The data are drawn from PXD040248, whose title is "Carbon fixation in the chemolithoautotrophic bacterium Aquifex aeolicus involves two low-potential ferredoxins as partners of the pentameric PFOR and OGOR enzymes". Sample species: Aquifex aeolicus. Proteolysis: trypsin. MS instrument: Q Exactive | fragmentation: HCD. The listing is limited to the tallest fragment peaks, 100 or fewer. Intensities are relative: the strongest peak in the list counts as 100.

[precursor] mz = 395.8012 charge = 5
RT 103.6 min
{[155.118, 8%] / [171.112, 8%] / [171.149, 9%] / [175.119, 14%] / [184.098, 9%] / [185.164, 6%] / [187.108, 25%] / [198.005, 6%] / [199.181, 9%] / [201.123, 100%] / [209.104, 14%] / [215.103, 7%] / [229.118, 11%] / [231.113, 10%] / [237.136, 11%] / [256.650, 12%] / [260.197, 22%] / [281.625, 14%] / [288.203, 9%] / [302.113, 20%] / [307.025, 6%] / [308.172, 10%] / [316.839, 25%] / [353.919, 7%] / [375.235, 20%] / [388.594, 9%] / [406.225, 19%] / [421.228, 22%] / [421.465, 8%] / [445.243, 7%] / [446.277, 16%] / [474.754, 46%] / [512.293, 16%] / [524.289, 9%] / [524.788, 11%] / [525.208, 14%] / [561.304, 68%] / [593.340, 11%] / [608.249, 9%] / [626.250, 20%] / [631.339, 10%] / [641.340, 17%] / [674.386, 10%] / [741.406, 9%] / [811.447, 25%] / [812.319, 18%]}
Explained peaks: y1 +R (175.119), y2 +L (288.203), y3 +S (375.235), y4 +H (512.293), y4++ (256.650), y5 +E (641.340), y7 +AV (811.447), y7++ (406.225), y8++ +H (474.754), y8+++ (316.839), y9++ +V (524.289), y11++ +DV (631.339), y11+++ (421.228), b4-NH3 (525.208), b5-NH3 (626.250), b7-NH3 (812.319), int(VHA) (308.172), y9++ isotope (524.788)
Matches: {"QFHETADVVHAVEHSLR": "confident, 99%"}
PTMs: none; Molecular formula: C86H131N27O27; Monoisotopic mass: 1973.9708 Da; Precursor error: -0.6 ppm; Explained intensity: 41%; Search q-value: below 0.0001; Protein: Malonyl CoA-acyl carrier protein transacylase (fabD, O67041); Organism: Aquifex aeolicus; Neutral mass: 1973.970 Da